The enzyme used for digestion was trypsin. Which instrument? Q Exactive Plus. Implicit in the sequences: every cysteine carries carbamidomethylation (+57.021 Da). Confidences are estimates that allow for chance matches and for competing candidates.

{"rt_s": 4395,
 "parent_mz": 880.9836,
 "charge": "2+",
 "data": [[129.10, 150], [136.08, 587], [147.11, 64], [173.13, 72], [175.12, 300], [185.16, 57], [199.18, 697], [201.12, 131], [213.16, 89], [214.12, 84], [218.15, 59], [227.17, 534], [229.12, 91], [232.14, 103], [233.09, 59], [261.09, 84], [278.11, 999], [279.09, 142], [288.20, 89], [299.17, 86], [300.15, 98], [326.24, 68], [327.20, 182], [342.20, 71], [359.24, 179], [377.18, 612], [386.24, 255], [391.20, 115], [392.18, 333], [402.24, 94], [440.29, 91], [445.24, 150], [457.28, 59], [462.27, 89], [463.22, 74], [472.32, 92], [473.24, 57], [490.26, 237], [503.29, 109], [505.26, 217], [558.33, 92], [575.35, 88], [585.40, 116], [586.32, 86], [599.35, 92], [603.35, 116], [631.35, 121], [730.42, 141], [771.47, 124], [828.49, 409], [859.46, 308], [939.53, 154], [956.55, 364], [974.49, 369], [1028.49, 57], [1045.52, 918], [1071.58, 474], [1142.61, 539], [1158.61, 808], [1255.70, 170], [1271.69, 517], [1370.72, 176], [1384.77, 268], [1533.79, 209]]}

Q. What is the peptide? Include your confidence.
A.
* YNVLLIADEVQTGLGR - 99%

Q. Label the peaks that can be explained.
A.
175.12: y1
232.14: y2
402.24: y4
503.29: y5
631.35: y6
730.42: y7
859.46: y8
974.49: y9
1045.52: y10
1158.61: y11
1271.69: y12
1384.77: y13
278.11: b2
377.18: b3
490.26: b4
603.35: b5
1028.49: y10-NH3
261.09: b2-NH3
473.24: b4-NH3
586.32: b5-NH3
462.27: a4
575.35: a5
185.16: internal VL-CO
199.18: internal LL-CO
201.12: internal EV-CO
213.16: internal VL
214.12: internal NV
227.17: internal LL
229.12: internal EV
300.15: internal IAD
326.24: internal VLL
327.20: internal NVL
440.29: internal NVLL
136.08: Y immonium